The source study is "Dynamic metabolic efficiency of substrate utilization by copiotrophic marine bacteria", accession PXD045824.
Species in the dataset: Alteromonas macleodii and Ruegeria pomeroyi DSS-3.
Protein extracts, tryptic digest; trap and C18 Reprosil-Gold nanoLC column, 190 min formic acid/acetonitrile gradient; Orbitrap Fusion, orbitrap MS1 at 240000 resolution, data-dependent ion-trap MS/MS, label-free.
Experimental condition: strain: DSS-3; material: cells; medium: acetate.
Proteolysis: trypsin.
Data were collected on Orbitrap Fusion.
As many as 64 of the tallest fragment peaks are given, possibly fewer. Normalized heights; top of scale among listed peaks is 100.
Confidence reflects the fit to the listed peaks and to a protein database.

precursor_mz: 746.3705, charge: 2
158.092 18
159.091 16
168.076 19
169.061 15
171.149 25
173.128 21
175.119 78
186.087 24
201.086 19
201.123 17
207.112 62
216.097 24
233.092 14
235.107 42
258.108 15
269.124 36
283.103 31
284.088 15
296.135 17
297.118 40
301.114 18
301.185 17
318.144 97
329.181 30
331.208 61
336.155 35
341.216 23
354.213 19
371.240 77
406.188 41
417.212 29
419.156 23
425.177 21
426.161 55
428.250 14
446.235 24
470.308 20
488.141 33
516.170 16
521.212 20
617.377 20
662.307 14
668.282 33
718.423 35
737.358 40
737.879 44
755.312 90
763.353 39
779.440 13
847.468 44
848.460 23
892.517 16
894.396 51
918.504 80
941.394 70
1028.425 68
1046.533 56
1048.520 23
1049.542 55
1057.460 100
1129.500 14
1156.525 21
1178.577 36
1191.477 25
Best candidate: QGGAEMAETFVPVR (90%)
Modified residues: none | Precursor mass error: +5.1 ppm | Bond coverage: 10 of 13 | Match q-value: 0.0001 | Order not shown by the fragments: Q1-G2, G3-A4, P12-V13
Assigned peaks:
158.092 18 <a_2>
159.091 16 <unassigned>
168.076 19 <b_2-H2O>
169.061 15 <b_2-NH3>
171.149 25 <unassigned>
173.128 21 <unassigned>
175.119 78 <y_1>
186.087 24 <b_2>
201.086 19 <unassigned>
201.123 17 <unassigned>
207.112 62 <unassigned>
216.097 24 <unassigned>
233.092 14 <unassigned>
235.107 42 <unassigned>
258.108 15 <int(GAE)>
269.124 36 <unassigned>
283.103 31 <unassigned>
284.088 15 <unassigned>
296.135 17 <b_4-H2O>
297.118 40 <b_4-NH3>
301.114 18 <unassigned>
301.185 17 <unassigned>
318.144 97 <unassigned>
329.181 30 <unassigned>
331.208 61 <unassigned>
336.155 35 <unassigned>
341.216 23 <unassigned>
354.213 19 <y_3-NH3>
371.240 77 <y_3>
406.188 41 <unassigned>
417.212 29 <unassigned>
419.156 23 <unassigned>
425.177 21 <b_5-H2O>
426.161 55 <b_5-NH3>
428.250 14 <unassigned>
446.235 24 <unassigned>
470.308 20 <y_4>
488.141 33 <unassigned>
516.170 16 <unassigned>
521.212 20 <unassigned>
617.377 20 <y_5>
662.307 14 <unassigned>
668.282 33 <unassigned>
718.423 35 <y_6>
737.358 40 <p-H2O(2+)>
737.879 44 <unassigned>
755.312 90 <unassigned>
763.353 39 <unassigned>
779.440 13 <unassigned>
847.468 44 <y_7>
848.460 23 <unassigned>
892.517 16 <unassigned>
894.396 51 <unassigned>
918.504 80 <y_8>
941.394 70 <unassigned>
1028.425 68 <unassigned>
1046.533 56 <unassigned>
1048.520 23 <unassigned>
1049.542 55 <y_9>
1057.460 100 <unassigned>
1129.500 14 <unassigned>
1156.525 21 <unassigned>
1178.577 36 <y_10>
1191.477 25 <unassigned>
Apparently also in the isolation window: SFTVYMTTDDGVR, charge 2, m/z 746.34; its peaks: 235.107 b_2; 331.208 y_3; 336.155 b_3; 446.235 y_4; 662.307 y_6; 763.353 y_7; 894.396 y_8; 1057.460 y_9; 1156.525 y_10